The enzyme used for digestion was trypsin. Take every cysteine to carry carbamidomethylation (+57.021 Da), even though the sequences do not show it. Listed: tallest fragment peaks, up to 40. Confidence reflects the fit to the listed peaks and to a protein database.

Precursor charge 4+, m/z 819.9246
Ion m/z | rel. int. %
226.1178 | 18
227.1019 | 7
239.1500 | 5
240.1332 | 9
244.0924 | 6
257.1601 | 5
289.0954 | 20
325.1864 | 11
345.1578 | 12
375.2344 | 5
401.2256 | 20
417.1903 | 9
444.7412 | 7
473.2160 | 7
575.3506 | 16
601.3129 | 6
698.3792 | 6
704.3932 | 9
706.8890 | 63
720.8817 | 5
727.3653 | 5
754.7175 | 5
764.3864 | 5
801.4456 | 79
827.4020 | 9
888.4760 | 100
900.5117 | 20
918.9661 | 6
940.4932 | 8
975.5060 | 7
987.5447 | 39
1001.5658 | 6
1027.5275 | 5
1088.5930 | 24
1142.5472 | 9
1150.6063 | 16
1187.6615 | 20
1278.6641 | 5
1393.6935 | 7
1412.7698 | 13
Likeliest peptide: ALCQKPEISN[+0.9840]GKLSVEKDQYVSPETVTVR
Probability: 0.98
Formula: C141H234N38O49S; Monoisotopic mass: 3275.6708 Da; Backbone bonds with an ion: 19 of 28; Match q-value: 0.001; Observed mass: 3275.669 Da
What each peak is:
| m/z | ion |
|---|---|
| 227.10 | int PE |
| 244.09 | int DQ |
| 257.16 | y2-17 |
| 289.10 | int CQ |
| 345.16 | b3 |
| 375.23 | y3 |
| 401.23 | y7^2 |
| 417.19 | int CQK |
| 444.74 | y8^2 |
| 473.22 | b4 |
| 575.35 | y5 |
| 601.31 | b5 |
| 704.39 | y6 |
| 720.88 | b13^2 |
| 764.39 | b14^2 |
| 801.45 | y7 |
| 827.40 | b7 |
| 888.48 | y8 |
| 918.97 | y16^2 |
| 940.49 | b8 |
| 975.51 | y17^2 |
| 987.54 | y9 |
| 1027.53 | b9 |
| 1142.55 | b10 |
| 1150.61 | y10 |
| 1278.66 | y11 |
| 1393.69 | y12 |